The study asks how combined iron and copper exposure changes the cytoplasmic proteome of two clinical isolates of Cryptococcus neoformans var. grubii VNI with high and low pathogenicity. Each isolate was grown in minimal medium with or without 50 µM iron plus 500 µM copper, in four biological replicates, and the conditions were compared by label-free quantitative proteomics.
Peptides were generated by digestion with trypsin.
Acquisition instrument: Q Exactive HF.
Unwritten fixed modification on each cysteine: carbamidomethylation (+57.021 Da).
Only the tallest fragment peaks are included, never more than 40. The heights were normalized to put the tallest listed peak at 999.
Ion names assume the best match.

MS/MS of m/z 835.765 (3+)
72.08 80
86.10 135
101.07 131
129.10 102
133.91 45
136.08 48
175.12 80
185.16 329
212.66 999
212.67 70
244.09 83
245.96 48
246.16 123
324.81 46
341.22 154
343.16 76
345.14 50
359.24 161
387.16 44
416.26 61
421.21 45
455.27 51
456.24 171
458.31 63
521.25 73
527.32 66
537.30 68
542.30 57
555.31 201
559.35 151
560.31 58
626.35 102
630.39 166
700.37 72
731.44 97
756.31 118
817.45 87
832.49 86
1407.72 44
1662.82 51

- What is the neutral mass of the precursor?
  By the relation M = (m/z − 1.00728) × 3, M is 2504.273 Da.

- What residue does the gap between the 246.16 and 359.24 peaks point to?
  The gap equals 113.08 and corresponds to leucine or isoleucine (L/I), which has a residue mass of 113.08.

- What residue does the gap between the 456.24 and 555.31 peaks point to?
  Subtraction gives 99.07, which matches the residue mass of valine (V) (99.07).

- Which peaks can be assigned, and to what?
  y1 175.12
y2 246.16
y3 359.24
y4 458.31
y5 559.35
y6 630.39
y7 731.44
y8 832.49
b3 341.22
b4 456.24
b5 555.31
b6 626.35
b5-18 537.30
a2 185.16
a5 527.32
int QD 244.09
int VQD 343.16
int DTAG 345.14
imm V 72.08
imm L/I 86.10
imm Q 101.07

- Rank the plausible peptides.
  #1 LVQDVASKTNDTAGDGTTTATVLAR, probability 0.99

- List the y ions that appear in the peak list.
  y1, y2, y3, y4, y5, y6, y7 and y8.

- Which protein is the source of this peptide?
  Hsp60-like protein (CNAG_03891, J9VJ21), residues 99 to 123.

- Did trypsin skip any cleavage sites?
  It contains 1, located after K8.

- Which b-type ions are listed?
  b3, b4, b5 and b6.